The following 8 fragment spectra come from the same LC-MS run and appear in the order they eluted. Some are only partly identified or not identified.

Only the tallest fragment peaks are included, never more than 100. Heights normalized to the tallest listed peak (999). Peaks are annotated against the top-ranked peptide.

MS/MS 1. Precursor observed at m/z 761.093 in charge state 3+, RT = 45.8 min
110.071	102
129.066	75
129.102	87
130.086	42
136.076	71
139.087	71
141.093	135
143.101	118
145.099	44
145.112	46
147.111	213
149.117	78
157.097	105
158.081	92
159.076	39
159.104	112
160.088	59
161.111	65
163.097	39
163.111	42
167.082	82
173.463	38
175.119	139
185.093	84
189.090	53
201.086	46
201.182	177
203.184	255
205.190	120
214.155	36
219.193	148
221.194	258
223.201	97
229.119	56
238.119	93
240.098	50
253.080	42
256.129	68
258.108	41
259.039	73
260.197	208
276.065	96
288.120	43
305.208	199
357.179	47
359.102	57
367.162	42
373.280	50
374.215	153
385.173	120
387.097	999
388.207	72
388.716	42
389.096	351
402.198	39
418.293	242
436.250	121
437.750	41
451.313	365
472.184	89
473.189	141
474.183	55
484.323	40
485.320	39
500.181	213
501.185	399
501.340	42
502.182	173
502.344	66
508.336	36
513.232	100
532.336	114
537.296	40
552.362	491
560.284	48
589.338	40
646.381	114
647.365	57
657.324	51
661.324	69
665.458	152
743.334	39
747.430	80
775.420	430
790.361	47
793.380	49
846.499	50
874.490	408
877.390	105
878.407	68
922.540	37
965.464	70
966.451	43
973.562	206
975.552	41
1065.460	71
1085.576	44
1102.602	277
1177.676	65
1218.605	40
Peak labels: 451.313 is y1 +K[iTRAQ8plex]; 552.362 is y2 +T; 665.458 is y3 +I; 922.540 is y5 +EQ; 1177.676 is y8 +PSA; 589.338 is y8^2; 418.293 is b1 +[iTRAQ8plex]-I; 532.336 is b2 +N; 646.381 is b3 +N; 775.420 is b4 +E; 874.490 is b5 +V; 973.562 is b6 +V; 1102.602 is b7 +E; 1085.576 is b7-17; 747.430 is a4; 846.499 is a5; 238.119 is internal PSA-18; 256.129 is internal PSA; 288.120 is internal SAE; 385.173 is internal EPSA; 513.232 is internal PSAEQ
Peptide: [iTRAQ8plex]-INNEVVEPSAEQITK[iTRAQ8plex] isolated at M+2 [confident, 99%]
Bond coverage: 11 of 14 | Observed mass: 2280.257 Da (M+2 peak)

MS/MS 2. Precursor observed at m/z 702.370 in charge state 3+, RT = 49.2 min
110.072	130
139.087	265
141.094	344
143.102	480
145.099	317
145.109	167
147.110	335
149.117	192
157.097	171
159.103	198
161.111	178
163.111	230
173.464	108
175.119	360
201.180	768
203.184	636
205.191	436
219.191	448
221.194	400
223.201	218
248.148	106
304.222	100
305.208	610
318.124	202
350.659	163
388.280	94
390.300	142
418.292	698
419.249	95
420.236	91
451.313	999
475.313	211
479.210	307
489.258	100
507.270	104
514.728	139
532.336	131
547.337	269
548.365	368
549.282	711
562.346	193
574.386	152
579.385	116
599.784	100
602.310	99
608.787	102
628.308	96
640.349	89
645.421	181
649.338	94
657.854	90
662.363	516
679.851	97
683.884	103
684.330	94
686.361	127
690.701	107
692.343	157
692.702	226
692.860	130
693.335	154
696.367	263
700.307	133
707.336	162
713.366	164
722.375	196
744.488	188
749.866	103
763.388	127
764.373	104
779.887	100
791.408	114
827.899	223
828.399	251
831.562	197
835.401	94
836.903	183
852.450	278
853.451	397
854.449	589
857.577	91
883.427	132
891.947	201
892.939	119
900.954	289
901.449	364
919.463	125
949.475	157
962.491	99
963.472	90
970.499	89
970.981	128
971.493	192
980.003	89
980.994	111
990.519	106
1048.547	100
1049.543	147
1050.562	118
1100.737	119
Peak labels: -
Peptide: unidentified
Observed mass: 2104.088 Da

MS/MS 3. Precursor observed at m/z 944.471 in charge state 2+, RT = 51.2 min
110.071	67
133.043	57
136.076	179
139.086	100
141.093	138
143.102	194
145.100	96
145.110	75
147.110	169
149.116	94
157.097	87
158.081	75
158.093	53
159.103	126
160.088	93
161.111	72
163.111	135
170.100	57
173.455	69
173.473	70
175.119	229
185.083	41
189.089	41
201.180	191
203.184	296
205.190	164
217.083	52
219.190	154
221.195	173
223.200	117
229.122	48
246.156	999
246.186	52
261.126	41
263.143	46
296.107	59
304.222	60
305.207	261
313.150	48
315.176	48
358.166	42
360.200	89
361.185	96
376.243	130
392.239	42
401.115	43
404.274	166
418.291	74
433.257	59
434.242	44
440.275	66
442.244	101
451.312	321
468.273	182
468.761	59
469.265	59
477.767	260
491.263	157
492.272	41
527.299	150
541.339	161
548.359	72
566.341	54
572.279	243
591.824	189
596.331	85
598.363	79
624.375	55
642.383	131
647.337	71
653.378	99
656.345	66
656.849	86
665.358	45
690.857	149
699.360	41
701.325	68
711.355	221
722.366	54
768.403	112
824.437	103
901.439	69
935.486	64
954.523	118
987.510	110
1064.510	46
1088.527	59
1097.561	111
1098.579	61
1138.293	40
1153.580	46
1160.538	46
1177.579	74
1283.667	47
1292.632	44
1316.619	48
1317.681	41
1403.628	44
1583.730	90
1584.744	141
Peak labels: 175.119 is y1 +R; 246.156 is y2 +A; 361.185 is y3 +N[Deamidated]; 572.279 is y5 +PN; 701.325 is y6 +E; 901.439 is y8 +TV; 1064.510 is y9 +Y; 1177.579 is y10 +L; 1292.632 is y11 +D; 468.273 is b1 +[iTRAQ8plex]-Y; 596.331 is b2 +Q; 711.355 is b3 +D; 824.437 is b4 +L; 987.510 is b5 +Y; 158.093 is y1-17; 1160.538 is y10-17; 1403.628 is y12-17; 440.275 is a1; 935.486 is prec-18^2; 136.076 is immonium Y
Peptide: [iTRAQ8plex]-YQDLYTVEPNN[Deamidated]AR [probable, 95%]
Bond coverage: 10 of 12 | Observed mass: 1886.927 Da

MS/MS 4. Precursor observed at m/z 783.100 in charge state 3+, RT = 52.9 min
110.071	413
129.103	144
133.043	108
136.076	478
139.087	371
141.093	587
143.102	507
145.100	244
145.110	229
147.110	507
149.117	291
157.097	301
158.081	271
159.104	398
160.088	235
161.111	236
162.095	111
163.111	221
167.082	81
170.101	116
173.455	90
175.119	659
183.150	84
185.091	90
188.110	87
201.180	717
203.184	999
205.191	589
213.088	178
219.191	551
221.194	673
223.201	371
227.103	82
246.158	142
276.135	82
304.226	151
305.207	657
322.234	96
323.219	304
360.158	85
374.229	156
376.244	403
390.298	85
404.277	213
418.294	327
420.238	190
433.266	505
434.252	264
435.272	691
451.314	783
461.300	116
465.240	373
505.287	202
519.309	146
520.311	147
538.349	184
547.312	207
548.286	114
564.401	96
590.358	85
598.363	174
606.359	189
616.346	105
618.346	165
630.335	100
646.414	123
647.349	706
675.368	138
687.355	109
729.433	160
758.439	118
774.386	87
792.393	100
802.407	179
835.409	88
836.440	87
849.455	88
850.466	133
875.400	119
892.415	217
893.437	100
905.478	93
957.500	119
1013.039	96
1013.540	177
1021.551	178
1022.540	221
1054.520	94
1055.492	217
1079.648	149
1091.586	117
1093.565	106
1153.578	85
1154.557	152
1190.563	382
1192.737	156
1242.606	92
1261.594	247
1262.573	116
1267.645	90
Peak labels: 175.119 is y1 +R; 435.272 is y3 +FL; 647.349 is y5 +PD; 1079.648 is y6 +K[iTRAQ8plex]; 1192.737 is y7 +L; 646.414 is y8^2 +V; 957.500 is y14^2; 433.266 is b1 +[iTRAQ8plex]-Q; 547.312 is b2 +N; 618.346 is b3 +A; 675.368 is b4 +G; 835.409 is b5 +C[Carbamidomethyl]; 892.415 is b6 +G; 1055.492 is b7 +Y; 1154.557 is b8 +V; 1267.645 is b9 +L; 850.466 is b10^2 +K[iTRAQ8plex]; 630.335 is y5-17; 875.400 is b6-17; 1021.551 is b13-17^2; 590.358 is a3; 133.043 is immonium C(cam); 136.076 is immonium Y
Peptide: [iTRAQ8plex]-QNAGC[Carbamidomethyl]GYVLK[iTRAQ8plex]PDFLR isolated at M+1 [confident, 99%]
Bond coverage: 12 of 14 | Observed mass: 2346.278 Da (M+1 peak)

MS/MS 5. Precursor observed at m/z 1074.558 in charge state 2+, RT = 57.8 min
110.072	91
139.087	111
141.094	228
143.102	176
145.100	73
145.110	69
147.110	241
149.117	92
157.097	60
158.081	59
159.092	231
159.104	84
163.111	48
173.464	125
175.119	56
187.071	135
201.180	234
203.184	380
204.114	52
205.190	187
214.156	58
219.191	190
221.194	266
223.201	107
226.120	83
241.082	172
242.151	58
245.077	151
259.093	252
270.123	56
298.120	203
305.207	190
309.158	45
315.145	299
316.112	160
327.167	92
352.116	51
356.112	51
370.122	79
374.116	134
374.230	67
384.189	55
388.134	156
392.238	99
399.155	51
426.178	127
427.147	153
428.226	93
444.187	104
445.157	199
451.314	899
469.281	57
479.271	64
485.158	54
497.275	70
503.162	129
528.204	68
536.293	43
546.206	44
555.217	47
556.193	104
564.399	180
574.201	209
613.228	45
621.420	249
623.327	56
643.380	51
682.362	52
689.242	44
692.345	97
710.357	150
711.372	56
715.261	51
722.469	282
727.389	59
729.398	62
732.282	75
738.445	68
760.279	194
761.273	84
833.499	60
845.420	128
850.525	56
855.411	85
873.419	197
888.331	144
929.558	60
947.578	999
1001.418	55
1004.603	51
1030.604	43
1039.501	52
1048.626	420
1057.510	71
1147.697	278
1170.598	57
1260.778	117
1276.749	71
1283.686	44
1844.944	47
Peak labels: 451.314 is y1 +K[iTRAQ8plex]; 564.399 is y2 +L; 621.420 is y3 +G; 722.469 is y4 +T; 850.525 is y5 +Q; 947.578 is y6 +P; 1048.626 is y7 +T; 1147.697 is y8 +V; 1260.778 is y9 +I; 187.071 is b2 +AD; 316.112 is b3 +E; 445.157 is b4 +E; 574.201 is b5 +E; 760.279 is b6 +W; 888.331 is b7 +Q; 1001.418 is b8 +I; 833.499 is y5-17; 929.558 is y6-18; 1030.604 is y7-18; 427.147 is b4-18; 556.193 is b5-18; 732.282 is a6; 327.167 is internal TPQ; 370.122 is internal EEE-18; 374.116 is internal DEE; 384.189 is internal PQTG; 388.134 is internal EEE; 426.178 is internal EWQ-18; 428.226 is internal WQI; 444.187 is internal EWQ; 503.162 is internal DEEE; 159.092 is immonium W
Peptide: ADEEEWQIVTPQTGLK[iTRAQ8plex] [confident, 99%]
Bond coverage: 14 of 15 | Observed mass: 2147.101 Da

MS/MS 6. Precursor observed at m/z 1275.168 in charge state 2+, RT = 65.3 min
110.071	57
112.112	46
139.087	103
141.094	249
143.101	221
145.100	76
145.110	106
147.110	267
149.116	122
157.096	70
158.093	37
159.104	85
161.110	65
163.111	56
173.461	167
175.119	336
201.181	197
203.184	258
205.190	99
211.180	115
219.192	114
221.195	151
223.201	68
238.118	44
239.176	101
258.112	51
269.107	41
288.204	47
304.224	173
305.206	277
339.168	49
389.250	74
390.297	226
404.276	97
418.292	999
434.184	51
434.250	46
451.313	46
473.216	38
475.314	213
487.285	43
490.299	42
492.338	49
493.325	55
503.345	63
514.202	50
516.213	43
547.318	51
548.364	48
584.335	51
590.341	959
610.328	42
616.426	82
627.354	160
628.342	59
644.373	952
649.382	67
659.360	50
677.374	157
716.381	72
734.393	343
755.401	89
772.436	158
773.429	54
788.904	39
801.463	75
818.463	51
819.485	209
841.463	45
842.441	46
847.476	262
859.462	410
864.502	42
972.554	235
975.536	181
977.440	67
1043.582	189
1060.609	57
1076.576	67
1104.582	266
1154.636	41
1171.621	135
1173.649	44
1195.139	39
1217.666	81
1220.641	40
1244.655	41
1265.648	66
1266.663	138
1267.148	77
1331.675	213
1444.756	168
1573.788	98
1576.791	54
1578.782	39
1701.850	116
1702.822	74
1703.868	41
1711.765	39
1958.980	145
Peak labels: 175.119 is y1 +R; 288.204 is y2 +L; 389.250 is y3 +T; 490.299 is y4 +T; 547.318 is y5 +G; 644.373 is y6 +P; 772.436 is y7 +Q; 859.462 is y8 +S; 972.554 is y9 +L; 1043.582 is y10 +A; 1171.621 is y11 +Q; 1331.675 is y12 +C[Carbamidomethyl]; 1444.756 is y13 +L; 1573.788 is y14 +E; 1701.850 is y15 +Q; 1958.980 is y18 +SGI; 418.292 is b1 +[iTRAQ8plex]-L; 475.314 is b2 +G; 590.341 is b3 +D; 677.374 is b4 +S; 734.393 is b5 +G; 847.476 is b6 +I; 975.536 is b7 +Q; 1104.582 is b8 +E; 1217.666 is b9 +L; 1576.791 is b12 +C[Carbamidomethyl]QA; 158.093 is y1-17; 627.354 is y6-17; 755.401 is y7-17; 841.463 is y8-18; 842.441 is y8-17; 1154.636 is y11-17; 659.360 is b4-18; 716.381 is b5-18; 390.297 is a1; 649.382 is a4; 819.485 is a6; 1265.648 is prec-18^2; 473.216 is internal LC[Carbamidomethyl]QA
Peptide: [iTRAQ8plex]-LGDSGIQELC[Carbamidomethyl]QALSQPGTTLR isolated at M+1 [confident, 99%]
Bond coverage: 20 of 20 | Observed mass: 2548.321 Da (M+1 peak)

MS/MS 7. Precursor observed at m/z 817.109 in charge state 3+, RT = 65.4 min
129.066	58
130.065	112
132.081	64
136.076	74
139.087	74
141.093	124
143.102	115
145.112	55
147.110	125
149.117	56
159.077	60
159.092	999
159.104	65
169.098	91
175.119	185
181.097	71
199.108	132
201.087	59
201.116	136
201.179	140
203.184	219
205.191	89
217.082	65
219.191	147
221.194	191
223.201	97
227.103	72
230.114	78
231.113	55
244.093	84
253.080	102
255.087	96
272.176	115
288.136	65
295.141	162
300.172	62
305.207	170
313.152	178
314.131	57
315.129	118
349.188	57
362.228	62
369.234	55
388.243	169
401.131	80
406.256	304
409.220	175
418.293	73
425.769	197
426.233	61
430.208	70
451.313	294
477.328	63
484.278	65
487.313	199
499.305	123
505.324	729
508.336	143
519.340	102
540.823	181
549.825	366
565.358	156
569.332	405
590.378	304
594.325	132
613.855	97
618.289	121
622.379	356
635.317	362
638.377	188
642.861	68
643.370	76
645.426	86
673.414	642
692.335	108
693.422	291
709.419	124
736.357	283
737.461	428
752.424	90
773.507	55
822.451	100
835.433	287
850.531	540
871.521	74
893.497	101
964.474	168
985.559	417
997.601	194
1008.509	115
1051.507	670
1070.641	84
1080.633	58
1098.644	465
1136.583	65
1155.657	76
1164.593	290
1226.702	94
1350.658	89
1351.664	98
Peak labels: 175.119 is y1 +R; 409.220 is y3 +SF; 635.317 is y5 +PE; 736.357 is y6 +T; 835.433 is y7 +V; 964.474 is y8 +E; 1051.507 is y9 +S; 1164.593 is y10 +I; 1350.658 is y11 +W; 406.256 is b1 +[iTRAQ8plex]-T; 505.324 is b2 +V; 673.414 is b4 +PA; 871.521 is b6 +PT; 985.559 is b7 +N; 1098.644 is b8 +L; 618.289 is y5-17; 487.313 is b2-18; 1080.633 is b8-18; 477.328 is a2; 645.426 is a4; 295.141 is internal PTN-18; 313.152 is internal PTN; 426.233 is internal PTNL; 594.325 is internal PAPTNL; 159.092 is immonium W; 1351.664 is y11 isotope
Peptide: [iTRAQ8plex]-TVPAPTNLWISEVTPESFR isolated at M+1 [confident, 99%]
Bond coverage: 14 of 18 | Observed mass: 2448.305 Da (M+1 peak)

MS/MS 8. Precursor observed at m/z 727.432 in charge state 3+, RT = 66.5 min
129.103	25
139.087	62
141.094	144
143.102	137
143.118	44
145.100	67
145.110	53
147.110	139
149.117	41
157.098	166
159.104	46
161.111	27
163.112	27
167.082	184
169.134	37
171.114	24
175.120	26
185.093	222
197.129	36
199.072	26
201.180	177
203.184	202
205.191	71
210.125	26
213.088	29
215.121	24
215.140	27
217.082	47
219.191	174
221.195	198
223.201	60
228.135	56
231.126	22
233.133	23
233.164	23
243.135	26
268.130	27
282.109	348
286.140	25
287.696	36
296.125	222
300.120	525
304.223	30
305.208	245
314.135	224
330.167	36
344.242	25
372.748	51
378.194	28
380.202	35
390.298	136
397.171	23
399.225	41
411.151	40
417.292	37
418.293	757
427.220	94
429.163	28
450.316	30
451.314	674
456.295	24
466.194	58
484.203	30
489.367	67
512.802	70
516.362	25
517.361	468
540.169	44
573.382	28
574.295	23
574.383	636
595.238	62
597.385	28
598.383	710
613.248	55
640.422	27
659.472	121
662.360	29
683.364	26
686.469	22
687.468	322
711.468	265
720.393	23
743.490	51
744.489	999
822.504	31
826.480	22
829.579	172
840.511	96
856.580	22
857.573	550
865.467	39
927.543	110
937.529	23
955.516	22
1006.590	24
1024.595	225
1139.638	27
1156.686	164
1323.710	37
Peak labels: 451.314 is y1 +K[iTRAQ8plex]; 598.383 is y2 +F; 711.468 is y3 +L; 840.511 is y4 +E; 927.543 is y5 +S; 1024.595 is y6 +P; 512.802 is y6^2; 1139.638 is y7 +D; 1323.710 is y9 +PS; 662.360 is y9^2; 418.293 is b1 +[iTRAQ8plex]-L; 517.361 is b2 +V; 574.383 is b3 +G; 687.468 is b4 +I; 744.489 is b5 +G; 857.573 is b6 +L; 1156.686 is b9 +PSD; 822.504 is y4-18; 1006.590 is y6-18; 390.298 is a1; 489.367 is a2; 659.472 is a4; 829.579 is a6; 129.103 is internal VG-28; 143.118 is internal GI-28; 157.098 is internal VG; 167.082 is internal PS-18; 171.114 is internal GI; 185.093 is internal PS; 199.072 is internal SE-18; 213.088 is internal DP; 215.140 is internal EL-28; 217.082 is internal SE; 228.135 is internal GIG; 243.135 is internal EL; 282.109 is internal PSD-18; 296.125 is internal PSE-18; 300.120 is internal PSD; 314.135 is internal PSE; 330.167 is internal SEL; 397.171 is internal PSDP; 427.220 is internal PSEL; 429.163 is internal DPSE; 484.203 is internal PSDPS; 613.248 is internal PSDPSE
Peptide: [iTRAQ8plex]-LVGIGLPSDPSELFK[iTRAQ8plex] [confident, 99%]
Bond coverage: 13 of 14 | Observed mass: 2179.274 Da

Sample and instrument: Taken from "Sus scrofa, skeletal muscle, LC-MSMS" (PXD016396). This sample is of Sus scrofa domesticus origin. Conditions of this sample: run type: fraction series; strain: Duroc x Landrace x Large White crossbred; material: longissimus dorsi skeletal muscle; multiplexed diets: control (1.31% lysine), lysine deficiency (0.83% lysine), lysine rescue, pooled reference; fraction: 8. The enzyme used for digestion was trypsin. Recorded with HCD fragmentation (instrument: Orbitrap Fusion).